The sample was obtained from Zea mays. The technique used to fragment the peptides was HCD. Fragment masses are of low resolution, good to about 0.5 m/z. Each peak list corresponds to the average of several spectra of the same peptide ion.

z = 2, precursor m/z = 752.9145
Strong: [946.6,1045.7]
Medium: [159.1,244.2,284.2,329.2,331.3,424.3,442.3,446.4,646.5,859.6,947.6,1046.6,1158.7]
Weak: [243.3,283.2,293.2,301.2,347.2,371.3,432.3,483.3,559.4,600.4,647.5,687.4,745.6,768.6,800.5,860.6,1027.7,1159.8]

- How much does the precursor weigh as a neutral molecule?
  A neutral mass of 1503.814 Da follows from (m/z − 1.00728) × 2.

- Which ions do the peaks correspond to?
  {"y3+ +AIK": 331.3, "y4+ +D": 446.4, "y7+ +VSI": 745.6, "y9+ +SN": 946.6, "y10+ +V": 1045.7, "y11+ +I": 1158.7, "b2+ +AS": 159.1, "b4+ +ST": 347.2, "y2-NH3+": 243.3, "y10-H2O+": 1027.7, "b4-H2O+": 329.2, "b5-H2O+": 442.3, "a5+": 432.3, "b6+ or y5+": 559.4, "y6+ or b7+": 646.5, "y8+ or b9+": 859.6, "y9+ M+1": 947.6, "y10+ M+1": 1046.6, "y11+ M+1": 1159.8}

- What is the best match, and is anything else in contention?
  ASSTIVSNVSIDAIK, very high, 99%

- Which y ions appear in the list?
  y3, y4, y7, y9, y10 and y11.

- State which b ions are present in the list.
  b2 and b4.

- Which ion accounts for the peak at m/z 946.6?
  The signal at m/z 946.6 is annotated y9+: the last 9 residues (SNVSIDAIK), charge 1+.